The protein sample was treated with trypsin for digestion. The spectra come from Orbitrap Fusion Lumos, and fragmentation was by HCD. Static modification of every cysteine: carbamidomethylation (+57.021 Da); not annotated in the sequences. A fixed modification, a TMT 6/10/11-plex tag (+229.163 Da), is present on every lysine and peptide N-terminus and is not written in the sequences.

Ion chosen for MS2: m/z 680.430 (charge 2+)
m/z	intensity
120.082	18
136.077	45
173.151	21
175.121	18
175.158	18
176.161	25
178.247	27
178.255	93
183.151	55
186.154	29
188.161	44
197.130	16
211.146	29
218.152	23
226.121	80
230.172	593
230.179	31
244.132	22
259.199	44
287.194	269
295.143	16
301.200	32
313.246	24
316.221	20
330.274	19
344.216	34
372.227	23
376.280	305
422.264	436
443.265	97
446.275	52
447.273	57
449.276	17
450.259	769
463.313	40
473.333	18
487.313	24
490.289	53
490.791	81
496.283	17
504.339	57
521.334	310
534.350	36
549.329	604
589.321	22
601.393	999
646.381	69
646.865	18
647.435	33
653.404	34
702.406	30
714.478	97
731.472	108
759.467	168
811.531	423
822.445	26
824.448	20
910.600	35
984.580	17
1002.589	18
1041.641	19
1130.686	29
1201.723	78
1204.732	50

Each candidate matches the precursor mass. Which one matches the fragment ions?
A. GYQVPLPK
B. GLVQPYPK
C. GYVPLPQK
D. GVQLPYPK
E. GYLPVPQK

Answer: C
Count of matched b and y ions: 6 for A, 4 for B, 12 for C, 4 for D and 8 for E.

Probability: 99%
Fragment matches: immonium Y = 136.077, internal PL-CO = 183.151, internal VP = 197.130, internal PL = 211.146, internal PQ = 226.121, cleaved tag = 230.172, a(1) = 259.199, b(1) = 287.194, y(1) = 376.280, a(2) = 422.264, b(2) = 450.259, y(2)-NH3 = 487.313, y(2) = 504.339, a(3) = 521.334, b(3) = 549.329, y(3) = 601.393, b(4) = 646.381, y(4) = 714.478, a(5) = 731.472, b(5) = 759.467, y(5) = 811.531, y(6) = 910.600, b(7) = 984.580